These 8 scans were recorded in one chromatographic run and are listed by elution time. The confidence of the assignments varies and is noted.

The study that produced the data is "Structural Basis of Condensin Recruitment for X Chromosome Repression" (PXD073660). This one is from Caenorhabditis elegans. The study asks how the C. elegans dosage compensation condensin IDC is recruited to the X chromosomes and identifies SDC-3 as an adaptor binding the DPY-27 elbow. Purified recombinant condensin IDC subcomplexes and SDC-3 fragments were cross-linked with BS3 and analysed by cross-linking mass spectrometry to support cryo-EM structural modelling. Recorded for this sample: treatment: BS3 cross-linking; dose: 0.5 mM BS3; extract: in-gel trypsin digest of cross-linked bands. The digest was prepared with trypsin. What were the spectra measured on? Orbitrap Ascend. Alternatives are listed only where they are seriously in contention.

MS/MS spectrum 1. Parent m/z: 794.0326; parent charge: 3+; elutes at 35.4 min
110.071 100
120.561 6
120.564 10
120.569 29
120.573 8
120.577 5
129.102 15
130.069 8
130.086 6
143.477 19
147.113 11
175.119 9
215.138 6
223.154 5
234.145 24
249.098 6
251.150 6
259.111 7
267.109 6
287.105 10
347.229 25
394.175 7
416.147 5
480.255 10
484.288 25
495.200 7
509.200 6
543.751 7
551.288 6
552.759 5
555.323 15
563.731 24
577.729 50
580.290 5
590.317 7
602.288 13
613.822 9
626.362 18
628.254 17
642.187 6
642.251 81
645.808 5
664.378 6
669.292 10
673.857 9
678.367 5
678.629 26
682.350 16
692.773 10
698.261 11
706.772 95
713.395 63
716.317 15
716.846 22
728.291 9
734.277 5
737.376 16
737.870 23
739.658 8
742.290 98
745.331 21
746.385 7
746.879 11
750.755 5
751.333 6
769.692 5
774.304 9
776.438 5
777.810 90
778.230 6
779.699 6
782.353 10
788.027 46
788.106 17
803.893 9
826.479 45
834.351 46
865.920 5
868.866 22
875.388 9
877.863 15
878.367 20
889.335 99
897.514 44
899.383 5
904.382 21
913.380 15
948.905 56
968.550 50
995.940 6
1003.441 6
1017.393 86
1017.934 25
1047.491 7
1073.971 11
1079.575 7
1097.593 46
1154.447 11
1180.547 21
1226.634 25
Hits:
* (+26.02)-MEESRDDQHEEAALSAAHLSK	0.80
* other	0.20
Fragment matches:
y1 +K: 147.113
y2 +S: 234.145
y3 +L: 347.229
y4 +H: 484.288
y5 +A: 555.323
y6 +A: 626.362
y7 +S: 713.395
y8 +L: 826.479
y9 +A: 897.514
y10 +A: 968.550
y11 +E: 1097.593
y12 +E: 1226.634
y12++: 613.822
y13++ +H: 682.350
y14++ +Q: 746.385
y15++ +D: 803.893
y19++: 1047.491
b2 +(+26.02)-ME: 287.105
b3 +E: 416.147
b6 +SRD: 774.304
b7 +D: 889.335
b8 +Q: 1017.393
b8++: 509.200
b9 +H: 1154.447
b9++: 577.729
b10++ +E: 642.251
b11++ +E: 706.772
b12++ +A: 742.290
b13++ +A: 777.810
b14++ +L: 834.351
b15++ +S: 877.863
b16++ +A: 913.380
b17++ +A: 948.905
b19++ +HL: 1073.971
y1-H2O: 129.102
y1-NH3: 130.086
y11-H2O: 1079.575
y14-H2O++: 737.376
y14-NH3++: 737.870
b11-NH3++: 698.261
b15-H2O++: 868.866
b16-H2O++: 904.382
a1: 130.069
a2: 259.111
prec-H2O+++: 788.027
internal HL-CO: 223.154
internal HE-H2O: 249.098
internal HL: 251.150
internal HE: 267.109
imm H: 110.071
b15++ iso1: 878.367

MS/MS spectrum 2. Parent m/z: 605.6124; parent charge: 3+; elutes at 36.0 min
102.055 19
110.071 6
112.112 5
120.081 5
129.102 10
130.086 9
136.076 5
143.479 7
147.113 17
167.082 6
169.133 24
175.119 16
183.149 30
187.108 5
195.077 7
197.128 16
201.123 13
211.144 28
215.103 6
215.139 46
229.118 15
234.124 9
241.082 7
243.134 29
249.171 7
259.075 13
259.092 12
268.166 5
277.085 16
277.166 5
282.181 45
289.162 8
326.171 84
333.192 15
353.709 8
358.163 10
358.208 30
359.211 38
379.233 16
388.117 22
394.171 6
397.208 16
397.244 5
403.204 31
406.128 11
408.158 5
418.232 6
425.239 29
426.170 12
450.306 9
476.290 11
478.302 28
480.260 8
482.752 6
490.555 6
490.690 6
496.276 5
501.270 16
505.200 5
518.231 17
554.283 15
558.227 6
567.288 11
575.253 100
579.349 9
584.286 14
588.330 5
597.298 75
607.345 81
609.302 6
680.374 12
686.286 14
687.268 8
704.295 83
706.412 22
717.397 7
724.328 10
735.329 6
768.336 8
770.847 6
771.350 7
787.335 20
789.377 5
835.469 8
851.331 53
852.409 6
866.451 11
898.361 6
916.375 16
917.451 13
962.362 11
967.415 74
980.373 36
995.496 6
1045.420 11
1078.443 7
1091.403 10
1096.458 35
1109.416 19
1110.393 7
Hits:
* (+26.02)-LAAPVEVEEM(+15.99)EGDNNR	0.80
* other	0.20
Fragment matches:
y1 +R: 175.119
y2 +N: 289.162
y3 +N: 403.204
y4 +D: 518.231
y5 +G: 575.253
y6 +E: 704.295
y7 +M(+15.99): 851.331
y7++: 426.170
y8 +E: 980.373
y8++: 490.690
y9 +E: 1109.416
b2 +(+26.02)-LA: 211.144
b3 +A: 282.181
b4 +P: 379.233
b5 +V: 478.302
b6 +E: 607.345
b7 +V: 706.412
y5-NH3: 558.227
y6-H2O: 686.286
y6-NH3: 687.268
y7-CH4SO: 787.335
y7-CH4SO++: 394.171
y8-CH4SO: 916.375
y8-H2O: 962.362
y9-CH4SO: 1045.420
y9-H2O: 1091.403
a1: 112.112
a2: 183.149
a5: 450.306
a6: 579.349
internal APV: 268.166
internal PVE: 326.171
internal EVE: 358.163
internal EEM(+15.99)-H2O: 388.117
internal APVE: 397.208
internal EEM(+15.99): 406.128
internal PVEV: 425.239
internal VEEM(+15.99): 505.200
internal PVEVE: 554.283
imm E: 102.055

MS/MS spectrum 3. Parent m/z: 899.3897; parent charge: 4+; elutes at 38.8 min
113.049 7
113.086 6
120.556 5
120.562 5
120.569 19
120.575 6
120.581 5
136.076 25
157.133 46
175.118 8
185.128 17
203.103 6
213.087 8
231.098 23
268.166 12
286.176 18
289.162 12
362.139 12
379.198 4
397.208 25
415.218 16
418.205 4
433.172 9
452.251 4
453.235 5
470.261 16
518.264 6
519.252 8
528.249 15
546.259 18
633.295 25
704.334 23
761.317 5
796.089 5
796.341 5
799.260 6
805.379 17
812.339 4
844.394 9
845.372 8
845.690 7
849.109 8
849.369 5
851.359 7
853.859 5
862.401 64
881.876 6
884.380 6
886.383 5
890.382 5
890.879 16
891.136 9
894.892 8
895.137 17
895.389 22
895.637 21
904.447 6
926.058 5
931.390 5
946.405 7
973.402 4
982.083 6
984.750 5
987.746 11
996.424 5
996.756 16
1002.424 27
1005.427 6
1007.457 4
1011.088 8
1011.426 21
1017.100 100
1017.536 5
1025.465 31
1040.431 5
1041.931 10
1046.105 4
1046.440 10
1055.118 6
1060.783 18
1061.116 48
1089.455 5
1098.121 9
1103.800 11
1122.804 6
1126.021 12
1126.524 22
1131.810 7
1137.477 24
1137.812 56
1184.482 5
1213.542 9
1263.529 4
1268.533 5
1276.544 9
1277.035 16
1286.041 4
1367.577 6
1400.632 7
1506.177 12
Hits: no reliable match

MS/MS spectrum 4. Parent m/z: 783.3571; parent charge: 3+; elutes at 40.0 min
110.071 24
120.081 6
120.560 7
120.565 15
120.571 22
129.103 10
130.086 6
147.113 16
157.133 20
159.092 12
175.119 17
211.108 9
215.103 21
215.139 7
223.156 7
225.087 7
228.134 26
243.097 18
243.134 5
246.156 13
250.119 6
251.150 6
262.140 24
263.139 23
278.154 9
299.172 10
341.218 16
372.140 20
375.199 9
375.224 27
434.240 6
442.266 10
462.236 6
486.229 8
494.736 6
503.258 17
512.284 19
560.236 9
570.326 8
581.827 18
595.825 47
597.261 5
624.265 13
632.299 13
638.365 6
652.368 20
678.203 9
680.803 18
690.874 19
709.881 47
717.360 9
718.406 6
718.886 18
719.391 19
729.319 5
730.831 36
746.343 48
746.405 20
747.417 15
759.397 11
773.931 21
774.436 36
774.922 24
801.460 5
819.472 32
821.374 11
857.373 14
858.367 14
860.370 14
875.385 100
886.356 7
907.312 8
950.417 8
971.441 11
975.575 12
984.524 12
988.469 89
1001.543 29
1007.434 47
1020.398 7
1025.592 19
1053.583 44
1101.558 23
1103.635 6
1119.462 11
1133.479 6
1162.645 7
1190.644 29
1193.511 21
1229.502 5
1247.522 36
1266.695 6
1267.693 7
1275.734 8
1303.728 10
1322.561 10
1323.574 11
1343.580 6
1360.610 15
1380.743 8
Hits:
* VQLTQM(+15.99)DDD(+57.02)QLLENEQEAR	0.25
* VQLTQM(+15.99)D(+57.02)DDQLLENEQEAR	0.25
* VQLTQM(+15.99)DD(+57.02)DQLLENEQEAR	0.25
* other	0.25
Fragment matches (best match):
y1 +R: 175.119
y2 +A: 246.156
y3 +E: 375.199
y4 +Q: 503.258
y5 +E: 632.299
y6 +N: 746.343
y7 +E: 875.385
y8 +L: 988.469
y8++: 494.736
y9 +L: 1101.558
b2 +VQ: 228.134
b3 +L: 341.218
b4 +T: 442.266
b5 +Q: 570.326
b6 +M(+15.99): 717.360
b9 +DDD(+57.02): 1119.462
b10 +Q: 1247.522
b11 +L: 1360.610
y4-NH3: 486.229
y6-NH3: 729.319
y7-H2O: 857.373
y7-NH3: 858.367
y8-NH3: 971.441
b2-NH3: 211.108
b10-H2O: 1229.502
b11-NH3: 1343.580

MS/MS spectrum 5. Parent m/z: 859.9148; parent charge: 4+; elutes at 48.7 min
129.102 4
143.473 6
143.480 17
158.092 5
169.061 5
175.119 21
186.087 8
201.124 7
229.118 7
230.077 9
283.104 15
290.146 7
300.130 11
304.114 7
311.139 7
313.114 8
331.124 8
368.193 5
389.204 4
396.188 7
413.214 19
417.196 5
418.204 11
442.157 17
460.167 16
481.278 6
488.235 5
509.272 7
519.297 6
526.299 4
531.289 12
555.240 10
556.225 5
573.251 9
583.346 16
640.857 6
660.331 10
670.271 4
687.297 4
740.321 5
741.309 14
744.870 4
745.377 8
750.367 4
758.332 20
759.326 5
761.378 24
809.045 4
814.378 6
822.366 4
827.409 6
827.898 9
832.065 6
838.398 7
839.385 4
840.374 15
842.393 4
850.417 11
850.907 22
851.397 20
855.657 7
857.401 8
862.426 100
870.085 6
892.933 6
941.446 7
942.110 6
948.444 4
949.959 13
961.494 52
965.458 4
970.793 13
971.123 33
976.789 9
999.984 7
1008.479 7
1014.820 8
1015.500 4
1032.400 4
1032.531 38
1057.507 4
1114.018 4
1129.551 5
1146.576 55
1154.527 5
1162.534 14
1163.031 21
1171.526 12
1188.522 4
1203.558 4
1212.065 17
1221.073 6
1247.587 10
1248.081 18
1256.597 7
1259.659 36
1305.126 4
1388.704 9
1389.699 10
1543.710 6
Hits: no peptide assigned

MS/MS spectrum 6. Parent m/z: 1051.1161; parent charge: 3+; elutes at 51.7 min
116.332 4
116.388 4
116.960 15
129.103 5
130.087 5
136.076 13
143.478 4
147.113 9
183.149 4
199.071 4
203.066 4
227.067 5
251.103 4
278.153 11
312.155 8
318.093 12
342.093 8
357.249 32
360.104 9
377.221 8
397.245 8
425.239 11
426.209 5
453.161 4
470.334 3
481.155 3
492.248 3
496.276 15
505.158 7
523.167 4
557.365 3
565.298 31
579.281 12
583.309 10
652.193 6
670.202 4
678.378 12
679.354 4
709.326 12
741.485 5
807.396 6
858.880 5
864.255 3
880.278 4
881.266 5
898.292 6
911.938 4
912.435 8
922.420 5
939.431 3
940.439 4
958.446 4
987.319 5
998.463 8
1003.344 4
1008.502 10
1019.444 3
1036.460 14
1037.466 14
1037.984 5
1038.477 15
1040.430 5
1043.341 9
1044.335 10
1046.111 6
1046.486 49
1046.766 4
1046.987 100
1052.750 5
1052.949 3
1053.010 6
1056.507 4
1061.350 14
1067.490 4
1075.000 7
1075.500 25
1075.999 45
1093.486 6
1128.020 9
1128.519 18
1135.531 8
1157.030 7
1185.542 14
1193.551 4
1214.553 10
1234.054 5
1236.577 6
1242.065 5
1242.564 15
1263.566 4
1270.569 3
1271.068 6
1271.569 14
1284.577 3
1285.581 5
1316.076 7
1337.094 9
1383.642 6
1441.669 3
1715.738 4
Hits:
* SDDYM(+57.02)NNYPGDRPADFTVNDEVSDVMK	0.75
* other	0.25
Fragment matches:
y1 +K: 147.113
y2 +M: 278.153
y3 +V: 377.221
y4 +D: 492.248
y5 +S: 579.281
y7 +EV: 807.396
y8 +D: 922.420
y9 +N: 1036.460
y10 +V: 1135.531
y11 +T: 1236.577
y12 +F: 1383.642
y16++: 911.938
y19++ +PGD: 1046.486
y20++ +Y: 1128.020
y22++ +NN: 1242.065
b2 +SD: 203.066
b3 +D: 318.093
b4 +Y: 481.155
y1-H2O: 129.103
y1-NH3: 130.087
y9-NH3: 1019.444
b7-NH3: 880.278
b8-NH3: 1043.341
a4: 453.161
internal PGDR: 426.209
imm Y: 136.076
y9 iso1: 1037.466
y9 iso2: 1038.477
b8-NH3 iso1: 1044.335
y19++ iso1: 1046.987
y20++ iso1: 1128.519
y22++ iso1: 1242.564

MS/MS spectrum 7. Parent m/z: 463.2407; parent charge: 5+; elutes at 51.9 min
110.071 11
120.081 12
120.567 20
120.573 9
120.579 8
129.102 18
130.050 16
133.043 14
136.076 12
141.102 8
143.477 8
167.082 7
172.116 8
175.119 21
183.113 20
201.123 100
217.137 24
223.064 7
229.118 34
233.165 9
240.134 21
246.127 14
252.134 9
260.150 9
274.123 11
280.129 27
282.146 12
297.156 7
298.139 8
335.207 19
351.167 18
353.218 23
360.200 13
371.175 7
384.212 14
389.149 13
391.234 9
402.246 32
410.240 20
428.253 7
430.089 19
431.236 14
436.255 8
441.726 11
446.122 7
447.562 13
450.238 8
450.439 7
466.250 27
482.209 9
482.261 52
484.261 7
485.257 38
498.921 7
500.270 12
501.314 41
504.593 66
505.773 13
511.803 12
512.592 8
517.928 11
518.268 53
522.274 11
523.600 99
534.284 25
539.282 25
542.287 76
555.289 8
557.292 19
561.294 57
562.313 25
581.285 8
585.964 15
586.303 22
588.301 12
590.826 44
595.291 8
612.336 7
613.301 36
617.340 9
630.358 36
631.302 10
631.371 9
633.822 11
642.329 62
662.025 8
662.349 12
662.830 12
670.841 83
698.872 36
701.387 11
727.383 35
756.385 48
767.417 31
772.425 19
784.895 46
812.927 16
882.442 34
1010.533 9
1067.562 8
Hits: no reliable match

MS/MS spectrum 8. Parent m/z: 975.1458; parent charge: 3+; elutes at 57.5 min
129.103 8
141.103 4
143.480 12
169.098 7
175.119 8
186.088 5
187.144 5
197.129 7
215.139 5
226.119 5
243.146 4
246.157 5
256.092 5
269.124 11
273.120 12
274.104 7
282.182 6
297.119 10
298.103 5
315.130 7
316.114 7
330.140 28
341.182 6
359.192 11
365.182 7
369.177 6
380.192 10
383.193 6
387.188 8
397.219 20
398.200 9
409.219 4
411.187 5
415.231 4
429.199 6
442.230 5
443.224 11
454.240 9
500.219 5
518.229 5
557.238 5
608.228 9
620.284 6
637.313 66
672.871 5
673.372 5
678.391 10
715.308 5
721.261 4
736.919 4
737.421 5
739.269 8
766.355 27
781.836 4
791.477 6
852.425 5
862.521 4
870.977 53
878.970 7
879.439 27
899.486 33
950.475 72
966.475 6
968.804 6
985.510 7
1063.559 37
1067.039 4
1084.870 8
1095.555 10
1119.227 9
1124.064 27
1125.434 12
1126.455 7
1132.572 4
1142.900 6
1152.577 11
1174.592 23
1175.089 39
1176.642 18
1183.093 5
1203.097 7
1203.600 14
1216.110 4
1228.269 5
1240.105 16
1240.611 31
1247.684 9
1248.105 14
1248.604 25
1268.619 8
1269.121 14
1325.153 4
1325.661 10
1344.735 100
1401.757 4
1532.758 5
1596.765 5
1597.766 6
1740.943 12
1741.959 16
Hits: not identified